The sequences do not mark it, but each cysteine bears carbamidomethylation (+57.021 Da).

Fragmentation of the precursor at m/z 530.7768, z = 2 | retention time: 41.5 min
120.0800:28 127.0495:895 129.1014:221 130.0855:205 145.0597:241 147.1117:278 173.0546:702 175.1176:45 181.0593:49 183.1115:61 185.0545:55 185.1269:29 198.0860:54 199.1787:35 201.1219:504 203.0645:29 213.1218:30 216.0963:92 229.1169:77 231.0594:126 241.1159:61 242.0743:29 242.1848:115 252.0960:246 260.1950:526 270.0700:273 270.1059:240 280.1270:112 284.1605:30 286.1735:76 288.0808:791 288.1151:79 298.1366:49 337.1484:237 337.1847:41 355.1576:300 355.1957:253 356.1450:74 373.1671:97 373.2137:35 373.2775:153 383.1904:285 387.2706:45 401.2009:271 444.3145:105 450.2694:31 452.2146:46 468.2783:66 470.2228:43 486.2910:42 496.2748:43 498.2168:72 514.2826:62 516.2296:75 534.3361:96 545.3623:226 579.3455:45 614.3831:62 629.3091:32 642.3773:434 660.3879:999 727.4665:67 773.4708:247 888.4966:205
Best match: (carb)-EDIDTALLK (high)
Chemical formula: C45H77N11O18
Bonds covered: 8 of 8
Protein's organism: Homo sapiens
Peak annotations:
| m/z | ion |
|---|---|
| 129.1014 | y1-18 |
| 130.0855 | y1-17 |
| 145.0597 | a1 |
| 147.1117 | y1 |
| 173.0546 | b1 |
| 185.1269 | int. AL |
| 201.1219 | int. DI-28 |
| 229.1169 | int. DI |
| 242.1848 | y2-18 |
| 260.1950 | y2 |
| 270.0700 | b2-18 |
| 270.1059 | int. DTA-18 |
| 286.1735 | int. TAL |
| 288.0808 | b2 |
| 288.1151 | int. DTA |
| 373.1671 | a3 |
| 373.2775 | y3 |
| 401.2009 | int. IDTA |
| 444.3145 | y4 |
| 545.3623 | y5 |
| 642.3773 | y6-18 |
| 660.3879 | y6 |
| 773.4708 | y7 |
| 888.4966 | y8 |

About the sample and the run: Species: Homo sapiens. enzyme=trypsin. For these spectra the fragmentation method was HCD.